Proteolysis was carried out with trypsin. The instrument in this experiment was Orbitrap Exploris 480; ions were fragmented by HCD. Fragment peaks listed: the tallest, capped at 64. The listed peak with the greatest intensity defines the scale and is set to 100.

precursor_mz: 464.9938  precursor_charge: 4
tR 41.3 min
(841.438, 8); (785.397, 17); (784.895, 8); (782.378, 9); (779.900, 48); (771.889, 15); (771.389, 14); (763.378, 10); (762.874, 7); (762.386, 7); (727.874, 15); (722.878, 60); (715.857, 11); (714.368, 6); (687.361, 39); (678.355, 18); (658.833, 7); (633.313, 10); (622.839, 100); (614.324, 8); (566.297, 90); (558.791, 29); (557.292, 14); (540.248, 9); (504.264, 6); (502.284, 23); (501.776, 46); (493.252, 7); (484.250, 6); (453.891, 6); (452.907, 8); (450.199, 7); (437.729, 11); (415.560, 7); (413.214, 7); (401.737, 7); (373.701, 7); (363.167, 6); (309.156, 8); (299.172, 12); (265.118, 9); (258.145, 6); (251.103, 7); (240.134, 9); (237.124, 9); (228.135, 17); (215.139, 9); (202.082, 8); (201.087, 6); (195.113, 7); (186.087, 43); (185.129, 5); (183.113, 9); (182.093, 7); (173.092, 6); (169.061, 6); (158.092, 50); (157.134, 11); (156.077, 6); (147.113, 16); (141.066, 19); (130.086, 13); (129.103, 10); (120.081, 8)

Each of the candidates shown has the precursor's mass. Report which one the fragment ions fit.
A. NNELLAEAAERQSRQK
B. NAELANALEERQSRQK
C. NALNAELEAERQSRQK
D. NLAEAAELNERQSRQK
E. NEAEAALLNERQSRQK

Answer: C (NALNAELEAERQSRQK). The b and y ions that match come to 3 for A, 5 for B, 13 for C, 5 for D and 2 for E.

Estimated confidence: confident, 99%
Peak identities: 129.103 [y1-H2O]; 130.086 [y1-NH3]; 147.113 [y1]; 157.134 [AL-CO internal]; 158.092 [a2]; 169.061 [b2-NH3]; 173.092 [AE-CO internal]; 185.129 [AL internal]; 186.087 [b2]; 201.087 [AE internal]; 228.135 [LN internal]; 258.145 [y2-NH3]; 299.172 [b3]; 401.737 [y6^2+]; 413.214 [b4]; 415.560 [y10^3+]; 484.250 [b5]; 501.776 [y8^2+]; 557.292 [y9-H2O^2+]; 566.297 [y9^2+]; 614.324 [y10-NH3^2+]; 622.839 [y10^2+]; 678.355 [y11-H2O^2+]; 687.361 [y11^2+]; 714.368 [y12-NH3^2+]; 722.878 [y12^2+]; 771.389 [y13-NH3^2+]; 771.889 [y13-NH3^2+ isotope]; 779.900 [y13^2+]